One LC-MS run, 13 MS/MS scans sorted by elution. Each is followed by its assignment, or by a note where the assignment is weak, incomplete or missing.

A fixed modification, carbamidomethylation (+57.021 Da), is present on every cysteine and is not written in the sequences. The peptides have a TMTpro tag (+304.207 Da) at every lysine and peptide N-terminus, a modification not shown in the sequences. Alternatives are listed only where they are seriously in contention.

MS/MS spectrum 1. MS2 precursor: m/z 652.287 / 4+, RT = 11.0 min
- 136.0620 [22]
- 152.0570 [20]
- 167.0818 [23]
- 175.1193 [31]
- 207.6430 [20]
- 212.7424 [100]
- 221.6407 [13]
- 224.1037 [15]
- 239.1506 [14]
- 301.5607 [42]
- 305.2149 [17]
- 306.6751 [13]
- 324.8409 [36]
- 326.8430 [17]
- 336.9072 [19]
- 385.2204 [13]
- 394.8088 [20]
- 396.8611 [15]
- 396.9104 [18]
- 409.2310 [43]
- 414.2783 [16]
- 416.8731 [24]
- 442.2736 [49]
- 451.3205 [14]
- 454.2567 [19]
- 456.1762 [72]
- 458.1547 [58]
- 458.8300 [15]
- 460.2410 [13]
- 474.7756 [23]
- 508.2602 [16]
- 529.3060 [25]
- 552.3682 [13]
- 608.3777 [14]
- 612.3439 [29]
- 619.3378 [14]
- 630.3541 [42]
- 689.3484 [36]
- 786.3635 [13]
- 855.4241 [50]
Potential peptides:
  HSTPSNSSNPSGPPS[Phospho]PNS[Phospho]PHR picked at isotope +1	50%
  HSTPSNSSNPS[Phospho]GPPSPNS[Phospho]PHR picked at isotope +1	5%
Positional isomers that this scan does not fully resolve.
Neutral mass: 2605.119 Da (M+1 peak)
Fragment ions (first sequence): y1 at 175.1193, y3 at 409.2310, b1 at 442.2736, b1^2 at 221.6407, b2 at 529.3060, b3 at 630.3541, b7^2 at 508.2602, y6-98 at 689.3484, b3-18 at 612.3439, b3-18^2 at 306.6751, a1 at 414.2783, tag ion at 305.2149

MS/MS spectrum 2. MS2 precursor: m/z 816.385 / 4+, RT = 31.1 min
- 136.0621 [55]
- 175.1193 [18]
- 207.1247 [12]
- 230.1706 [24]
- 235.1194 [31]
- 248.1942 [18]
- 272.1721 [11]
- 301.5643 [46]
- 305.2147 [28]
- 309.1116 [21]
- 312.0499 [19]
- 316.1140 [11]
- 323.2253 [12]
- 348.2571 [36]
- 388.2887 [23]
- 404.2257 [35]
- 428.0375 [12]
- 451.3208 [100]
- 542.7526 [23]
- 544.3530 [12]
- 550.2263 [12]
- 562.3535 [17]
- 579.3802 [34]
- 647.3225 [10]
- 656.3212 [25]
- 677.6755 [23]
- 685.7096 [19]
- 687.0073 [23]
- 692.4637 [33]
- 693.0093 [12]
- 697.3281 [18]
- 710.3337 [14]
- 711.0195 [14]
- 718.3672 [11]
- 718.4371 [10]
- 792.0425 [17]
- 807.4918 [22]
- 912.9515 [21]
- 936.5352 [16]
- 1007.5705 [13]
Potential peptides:
  RT[Phospho]QS[Phospho]SGQDGRPQEEPHAEDLQK picked at isotope +1	45%
  RT[Phospho]QSS[Phospho]GQDGRPQEEPHAEDLQK picked at isotope +1	40%
Positional isomers that this scan does not fully resolve.
Protein: Phosphatidylinositol 4-phosphate 5-kinase type-1 gamma (Pip5k1c, O70161); Location: 551-572; Neutral mass: 3261.511 Da (M+1 peak)
Fragment ions (first sequence): y1 at 451.3208, y2 at 579.3802, y3 at 692.4637, y4 at 807.4918, y5 at 936.5352, y6 at 1007.5705, y2-17 at 562.3535, b2-98 at 544.3530, internal-AED at 316.1140, internal-PHAED at 550.2263, tag ion at 305.2147

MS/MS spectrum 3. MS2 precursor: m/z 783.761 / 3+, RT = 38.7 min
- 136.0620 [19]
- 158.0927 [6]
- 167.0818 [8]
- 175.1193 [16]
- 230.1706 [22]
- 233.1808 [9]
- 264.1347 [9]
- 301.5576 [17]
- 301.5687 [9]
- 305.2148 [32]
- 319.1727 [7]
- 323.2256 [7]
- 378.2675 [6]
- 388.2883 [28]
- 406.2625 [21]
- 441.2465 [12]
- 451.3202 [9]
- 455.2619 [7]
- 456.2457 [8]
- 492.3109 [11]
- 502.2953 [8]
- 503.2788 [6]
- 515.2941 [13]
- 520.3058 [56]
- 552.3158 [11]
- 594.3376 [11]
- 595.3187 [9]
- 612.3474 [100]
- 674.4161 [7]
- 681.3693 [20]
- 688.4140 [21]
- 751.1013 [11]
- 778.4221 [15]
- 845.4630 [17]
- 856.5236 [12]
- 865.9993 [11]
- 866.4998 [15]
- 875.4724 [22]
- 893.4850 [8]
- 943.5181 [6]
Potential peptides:
  TNPPTQKPPS[Phospho]PPVSGR picked at isotope +1	98%
Formula: C88[13C]14H169N24[15N]4O32P; Intensity explained: 66%; Neutral mass: 2348.261 Da (M+1 peak)
Fragment ions: y1 at 175.1193, y3 at 319.1727, y5 at 515.2941, y6 at 612.3474, b1 at 406.2625, b2 at 520.3058, b6 at 943.5181, b7^2 at 688.4140, y1-17 at 158.0927, y6-18 at 594.3376, y6-17 at 595.3187, y7-98 at 681.3693, y8-98 at 778.4221, y9-98 at 875.4724, y14-98^2 at 865.9993, b2-18 at 502.2953, b2-17 at 503.2788, a1 at 378.2675, a2 at 492.3109, internal-PPTQK at 856.5236, tag ion at 305.2148, y14-98^2+i at 866.4998

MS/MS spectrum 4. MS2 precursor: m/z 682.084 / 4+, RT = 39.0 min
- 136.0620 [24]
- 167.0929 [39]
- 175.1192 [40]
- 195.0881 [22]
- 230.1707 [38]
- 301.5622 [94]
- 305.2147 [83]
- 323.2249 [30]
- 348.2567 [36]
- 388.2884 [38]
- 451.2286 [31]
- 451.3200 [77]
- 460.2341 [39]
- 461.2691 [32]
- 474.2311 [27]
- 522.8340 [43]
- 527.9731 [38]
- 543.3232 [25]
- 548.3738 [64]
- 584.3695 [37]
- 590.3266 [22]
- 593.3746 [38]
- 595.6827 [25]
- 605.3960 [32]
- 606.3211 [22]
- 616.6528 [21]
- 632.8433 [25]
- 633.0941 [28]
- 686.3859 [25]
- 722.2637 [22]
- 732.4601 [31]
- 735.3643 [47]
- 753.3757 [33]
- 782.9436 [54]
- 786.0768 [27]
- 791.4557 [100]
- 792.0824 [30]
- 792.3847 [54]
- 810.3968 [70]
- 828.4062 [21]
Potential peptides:
  S[Phospho]SYEGHPLS[Phospho]EERRPSPK picked at isotope +1	30%
  SS[Phospho]YEGHPLS[Phospho]EERRPSPK picked at isotope +1	25%
  SS[Phospho]YEGHPLSEERRPS[Phospho]PK picked at isotope +1	25%
  S[Phospho]SYEGHPLSEERRPS[Phospho]PK picked at isotope +1	25%
Positional isomers that this scan does not fully resolve.
Protein: Secretogranin-1 (Chgb, P16014); Location: 300-316; Neutral mass: 2724.307 Da (M+1 peak)
Fragment ions (first sequence): y1 at 451.3200, y2 at 548.3738, y4 at 732.4601, y6^2 at 522.8340, y12^3 at 606.3211, y9-98^2 at 686.3859, y11-98^2 at 791.4557, b2-98 at 461.2691, b4-98 at 753.3757, b5-98 at 810.3968, b6-98^2 at 474.2311, tag ion at 305.2147

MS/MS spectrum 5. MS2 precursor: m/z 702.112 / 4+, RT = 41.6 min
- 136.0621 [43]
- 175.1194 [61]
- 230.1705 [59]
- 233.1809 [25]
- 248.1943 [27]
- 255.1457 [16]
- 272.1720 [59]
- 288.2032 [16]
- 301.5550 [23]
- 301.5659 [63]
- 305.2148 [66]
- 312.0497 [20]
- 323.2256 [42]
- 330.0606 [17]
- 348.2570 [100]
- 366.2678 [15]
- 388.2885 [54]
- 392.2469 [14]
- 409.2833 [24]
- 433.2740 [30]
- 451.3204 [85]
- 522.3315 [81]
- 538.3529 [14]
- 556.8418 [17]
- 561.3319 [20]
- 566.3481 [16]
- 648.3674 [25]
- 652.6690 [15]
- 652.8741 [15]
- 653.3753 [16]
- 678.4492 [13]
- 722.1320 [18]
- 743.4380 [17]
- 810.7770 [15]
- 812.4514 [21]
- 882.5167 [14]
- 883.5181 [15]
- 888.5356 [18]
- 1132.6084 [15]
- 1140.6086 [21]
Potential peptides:
  QQSS[Phospho]SSKGDS[Phospho]PELKPR picked at isotope +2	35%
  QQSSS[Phospho]SKGDS[Phospho]PELKPR picked at isotope +2	25%
  QQSSSS[Phospho]KGDS[Phospho]PELKPR picked at isotope +2	15%
Positional isomers that this scan does not fully resolve.
Neutral mass: 2804.419 Da (M+2 peak)
Fragment ions (first sequence): y1 at 175.1194, y2 at 272.1720, y4^2 at 409.2833, y6^2 at 522.3315, b1 at 433.2740, b2 at 561.3319, b3 at 648.3674, y2-17 at 255.1457, y7-98^2 at 556.8418, tag ion at 305.2148

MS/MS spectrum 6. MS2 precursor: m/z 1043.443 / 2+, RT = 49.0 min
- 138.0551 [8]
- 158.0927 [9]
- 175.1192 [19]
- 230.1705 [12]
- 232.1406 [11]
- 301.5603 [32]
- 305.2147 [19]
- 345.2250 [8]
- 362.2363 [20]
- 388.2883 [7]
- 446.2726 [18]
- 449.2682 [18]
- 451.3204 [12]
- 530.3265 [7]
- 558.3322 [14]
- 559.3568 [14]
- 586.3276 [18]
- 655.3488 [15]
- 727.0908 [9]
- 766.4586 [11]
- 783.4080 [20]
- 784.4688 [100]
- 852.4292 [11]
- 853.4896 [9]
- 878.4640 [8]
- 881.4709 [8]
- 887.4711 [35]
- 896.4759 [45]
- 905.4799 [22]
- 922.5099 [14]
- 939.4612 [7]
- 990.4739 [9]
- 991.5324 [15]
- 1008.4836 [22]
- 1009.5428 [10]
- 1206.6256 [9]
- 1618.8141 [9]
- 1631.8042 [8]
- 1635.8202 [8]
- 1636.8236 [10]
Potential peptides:
  GSHS[Phospho]QSS[Phospho]S[Phospho]PGALTLGR	55%
  GSHSQS[Phospho]S[Phospho]S[Phospho]PGALTLGR	25%
  GSHS[Phospho]QS[Phospho]SS[Phospho]PGALTLGR	20%
Positional isomers that this scan does not fully resolve.
Protein: Synapsin-1 (Syn1, O88935); Location: 431-446; Neutral mass: 2084.871 Da
Fragment ions (first sequence): y1 at 175.1192, y2 at 232.1406, y3 at 345.2250, y4 at 446.2726, y5 at 559.3568, y8 at 784.4688, b1 at 362.2363, b2 at 449.2682, b3 at 586.3276, y1-17 at 158.0927, y8-18 at 766.4586, y9-98 at 853.4896, b4-98 at 655.3488, b5-98 at 783.4080, a3 at 558.3322, tag ion at 305.2147

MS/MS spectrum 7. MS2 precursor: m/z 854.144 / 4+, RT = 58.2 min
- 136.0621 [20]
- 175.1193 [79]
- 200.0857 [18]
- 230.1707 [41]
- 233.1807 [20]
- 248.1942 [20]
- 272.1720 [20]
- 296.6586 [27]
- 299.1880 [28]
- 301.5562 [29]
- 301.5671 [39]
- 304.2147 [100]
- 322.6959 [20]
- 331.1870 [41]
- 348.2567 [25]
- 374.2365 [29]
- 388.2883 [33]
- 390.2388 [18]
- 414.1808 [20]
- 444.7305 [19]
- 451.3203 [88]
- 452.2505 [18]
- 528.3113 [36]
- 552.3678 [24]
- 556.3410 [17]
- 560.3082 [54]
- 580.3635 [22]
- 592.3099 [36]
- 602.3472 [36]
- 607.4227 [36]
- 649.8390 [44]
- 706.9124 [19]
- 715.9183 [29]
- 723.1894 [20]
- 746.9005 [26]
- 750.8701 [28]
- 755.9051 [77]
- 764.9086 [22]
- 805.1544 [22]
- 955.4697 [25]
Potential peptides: no confident match
Neutral mass: 3412.547 Da

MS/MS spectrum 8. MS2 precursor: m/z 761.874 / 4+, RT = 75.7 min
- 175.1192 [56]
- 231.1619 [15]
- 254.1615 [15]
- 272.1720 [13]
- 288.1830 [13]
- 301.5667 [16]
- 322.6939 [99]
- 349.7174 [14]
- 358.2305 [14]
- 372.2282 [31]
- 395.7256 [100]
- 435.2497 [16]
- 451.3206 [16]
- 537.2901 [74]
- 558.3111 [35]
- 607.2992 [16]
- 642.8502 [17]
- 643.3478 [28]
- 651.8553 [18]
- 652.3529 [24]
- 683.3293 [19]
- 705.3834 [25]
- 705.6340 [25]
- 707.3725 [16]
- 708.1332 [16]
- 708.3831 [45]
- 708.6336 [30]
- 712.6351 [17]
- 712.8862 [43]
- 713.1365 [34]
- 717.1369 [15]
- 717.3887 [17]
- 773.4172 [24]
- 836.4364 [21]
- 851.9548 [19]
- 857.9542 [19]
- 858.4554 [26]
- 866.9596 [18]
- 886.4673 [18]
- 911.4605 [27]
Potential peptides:
  RNS[Phospho]VGSLDSTIEGSVISS[Phospho]PRPHQR picked at isotope +1	55%
Neutral mass: 3043.467 Da (M+1 peak)
Fragment ions: y1 at 175.1192, y4 at 537.2901, y6^2 at 395.7256, b1^2 at 231.1619, b2^2 at 288.1830, b8^2 at 607.2992, y6-17 at 773.4172, y12-98^2 at 651.8553, y16-98^2 at 866.9596, b3-98^2 at 322.6939, b4-98^2 at 372.2282, b8-98^2 at 558.3111, b10-98^2 at 652.3529, internal-PR at 254.1615

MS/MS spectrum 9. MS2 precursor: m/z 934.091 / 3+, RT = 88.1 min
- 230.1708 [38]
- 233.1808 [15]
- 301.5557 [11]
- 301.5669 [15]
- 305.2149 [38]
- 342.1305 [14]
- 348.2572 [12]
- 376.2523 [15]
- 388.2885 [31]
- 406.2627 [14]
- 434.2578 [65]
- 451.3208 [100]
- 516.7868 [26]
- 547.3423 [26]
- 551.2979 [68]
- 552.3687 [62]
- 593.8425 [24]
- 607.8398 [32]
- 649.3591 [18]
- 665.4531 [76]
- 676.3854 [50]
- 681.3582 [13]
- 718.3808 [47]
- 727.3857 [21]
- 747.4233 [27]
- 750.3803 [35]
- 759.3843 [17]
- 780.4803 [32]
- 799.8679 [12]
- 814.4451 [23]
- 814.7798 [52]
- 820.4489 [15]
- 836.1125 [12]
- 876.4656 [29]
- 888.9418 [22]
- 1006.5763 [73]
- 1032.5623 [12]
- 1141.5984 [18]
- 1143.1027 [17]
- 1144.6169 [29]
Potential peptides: none found
Neutral mass: 2799.251 Da

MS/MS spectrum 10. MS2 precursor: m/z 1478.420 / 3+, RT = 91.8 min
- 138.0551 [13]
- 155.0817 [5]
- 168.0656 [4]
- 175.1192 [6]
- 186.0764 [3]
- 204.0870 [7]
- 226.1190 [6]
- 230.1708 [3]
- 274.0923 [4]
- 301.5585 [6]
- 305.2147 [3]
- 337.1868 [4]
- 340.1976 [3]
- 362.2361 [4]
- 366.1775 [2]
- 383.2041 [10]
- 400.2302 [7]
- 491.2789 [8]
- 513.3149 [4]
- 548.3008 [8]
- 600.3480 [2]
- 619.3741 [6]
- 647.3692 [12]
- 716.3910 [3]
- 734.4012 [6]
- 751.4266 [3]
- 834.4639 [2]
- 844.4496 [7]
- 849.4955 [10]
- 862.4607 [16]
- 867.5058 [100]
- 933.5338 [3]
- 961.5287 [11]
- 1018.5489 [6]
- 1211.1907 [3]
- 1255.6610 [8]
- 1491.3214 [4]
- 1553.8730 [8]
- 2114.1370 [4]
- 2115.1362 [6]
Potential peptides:
  GEGVSQVGPGT[Phospho]PPAPES[Phospho]PRKPISGVQGNDPGISLPQR picked at isotope +2	60%
  GEGVSQVGPGT[Phospho]PPAPESPRKPIS[Phospho]GVQGNDPGISLPQR picked at isotope +2	20%
  GEGVSQVGPGTPPAPES[Phospho]PRKPIS[Phospho]GVQGNDPGISLPQR picked at isotope +2	10%
Positional isomers that this scan does not fully resolve.
Protein: 182 kDa tankyrase-1-binding protein (Tnks1bp1, P58871); Location: 523-559; Neutral mass: 4432.238 Da (M+2 peak)
Fragment ions (first sequence): y1 at 175.1192, y3 at 400.2302, y4 at 513.3149, y5 at 600.3480, y8 at 867.5058, b1 at 362.2361, b2 at 491.2789, b3 at 548.3008, b4 at 647.3692, b5 at 734.4012, b6 at 862.4607, b7 at 961.5287, b8 at 1018.5489, y3-17 at 383.2041, y8-18 at 849.4955, b5-18 at 716.3910, b6-18 at 844.4496, b11-98 at 1255.6610, a4 at 619.3741, a6 at 834.4639, a7 at 933.5338, internal-GP at 155.0817, internal-PQ at 226.1190, tag ion at 305.2147

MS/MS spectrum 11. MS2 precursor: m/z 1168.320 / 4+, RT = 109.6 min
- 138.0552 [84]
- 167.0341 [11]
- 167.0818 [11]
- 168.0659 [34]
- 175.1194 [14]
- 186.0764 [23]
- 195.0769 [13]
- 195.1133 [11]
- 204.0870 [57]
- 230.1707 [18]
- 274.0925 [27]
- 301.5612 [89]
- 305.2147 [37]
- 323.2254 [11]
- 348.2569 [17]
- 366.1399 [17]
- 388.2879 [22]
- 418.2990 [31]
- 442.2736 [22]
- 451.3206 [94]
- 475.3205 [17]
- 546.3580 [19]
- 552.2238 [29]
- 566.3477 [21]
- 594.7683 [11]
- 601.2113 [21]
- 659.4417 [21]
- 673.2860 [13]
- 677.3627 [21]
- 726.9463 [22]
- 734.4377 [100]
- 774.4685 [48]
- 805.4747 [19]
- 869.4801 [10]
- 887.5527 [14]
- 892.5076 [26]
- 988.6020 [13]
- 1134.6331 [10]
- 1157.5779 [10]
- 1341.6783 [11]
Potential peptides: unassigned
Neutral mass: 4669.251 Da

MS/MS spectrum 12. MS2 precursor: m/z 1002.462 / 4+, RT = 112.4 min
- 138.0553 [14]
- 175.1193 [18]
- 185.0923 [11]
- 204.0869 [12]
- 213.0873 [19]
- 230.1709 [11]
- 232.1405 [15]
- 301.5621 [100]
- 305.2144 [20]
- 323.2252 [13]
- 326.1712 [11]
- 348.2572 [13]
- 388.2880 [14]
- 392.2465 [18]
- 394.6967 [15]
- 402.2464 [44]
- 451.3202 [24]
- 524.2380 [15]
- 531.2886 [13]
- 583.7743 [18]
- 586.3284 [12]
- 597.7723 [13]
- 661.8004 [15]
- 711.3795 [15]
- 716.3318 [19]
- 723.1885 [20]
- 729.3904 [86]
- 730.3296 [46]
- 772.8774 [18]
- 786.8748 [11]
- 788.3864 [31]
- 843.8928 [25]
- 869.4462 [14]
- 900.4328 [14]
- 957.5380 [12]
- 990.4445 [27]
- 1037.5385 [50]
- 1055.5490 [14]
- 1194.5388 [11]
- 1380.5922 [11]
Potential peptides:
  SGHSDSNGFAGHINLPDLVQQSHS[Phospho]PAGT[Phospho]PTEGLGR picked at isotope +2	60%
  SGHSDS[Phospho]NGFAGHINLPDLVQQSHSPAGT[Phospho]PTEGLGR picked at isotope +2	10%
  SGHSDSNGFAGHINLPDLVQQS[Phospho]HSPAGT[Phospho]PTEGLGR picked at isotope +2	10%
Positional isomers that this scan does not fully resolve.
Neutral mass: 4005.819 Da (M+2 peak)
Fragment ions (first sequence): y1 at 175.1193, y2 at 232.1405, y4 at 402.2464, y5 at 531.2886, y7 at 729.3904, b1 at 392.2465, b3 at 586.3284, b5 at 788.3864, b5^2 at 394.6967, y7-18 at 711.3795, y9-98 at 869.4462, y11-98 at 1037.5385, internal-LPD at 326.1712, tag ion at 305.2144

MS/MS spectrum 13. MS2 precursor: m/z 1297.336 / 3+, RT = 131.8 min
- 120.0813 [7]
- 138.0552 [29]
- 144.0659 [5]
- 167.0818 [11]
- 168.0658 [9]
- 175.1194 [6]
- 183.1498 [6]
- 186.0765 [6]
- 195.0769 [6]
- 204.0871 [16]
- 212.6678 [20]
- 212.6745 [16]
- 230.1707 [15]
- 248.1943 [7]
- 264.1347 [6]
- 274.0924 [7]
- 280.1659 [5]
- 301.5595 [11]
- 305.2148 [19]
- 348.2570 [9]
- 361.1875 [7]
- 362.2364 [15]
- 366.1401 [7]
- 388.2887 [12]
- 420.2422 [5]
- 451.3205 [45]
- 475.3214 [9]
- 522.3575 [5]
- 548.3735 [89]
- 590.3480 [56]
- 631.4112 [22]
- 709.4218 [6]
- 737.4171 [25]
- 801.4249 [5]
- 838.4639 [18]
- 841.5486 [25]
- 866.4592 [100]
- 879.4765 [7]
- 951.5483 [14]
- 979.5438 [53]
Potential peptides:
  GLDFEIPPPS[Phospho]PPLNLHELSGPAEGTPLT[Phospho]PK picked at isotope +1	50%
  GLDFEIPPPSPPLNLHELSGPAEGT[Phospho]PLT[Phospho]PK picked at isotope +1	25%
  GLDFEIPPPSPPLNLHELS[Phospho]GPAEGTPLT[Phospho]PK picked at isotope +1	15%
Positional isomers that this scan does not fully resolve.
Protein: SRC kinase signaling inhibitor 1 (Srcin1, Q9QWI6); Location: 924-953; Neutral mass: 3888.986 Da (M+1 peak)
Fragment ions (first sequence): y1 at 451.3205, y2 at 548.3735, b1 at 362.2364, b2 at 475.3214, b3 at 590.3480, b4 at 737.4171, b5 at 866.4592, b6 at 979.5438, y3-98 at 631.4112, y5-98 at 841.5486, a4 at 709.4218, a5 at 838.4639, a6 at 951.5483, immonium F at 120.0813, tag ion at 305.2148

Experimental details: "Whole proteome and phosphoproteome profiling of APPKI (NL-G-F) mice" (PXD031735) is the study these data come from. The sample was prepared from Mus musculus. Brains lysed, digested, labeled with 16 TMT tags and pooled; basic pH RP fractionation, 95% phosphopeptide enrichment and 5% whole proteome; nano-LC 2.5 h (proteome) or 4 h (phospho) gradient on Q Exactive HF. Sample conditions: material: brain. The sample was digested using trypsin. The peptide ions were fragmented by HCD; the mass spectrometer was Q Exactive HF.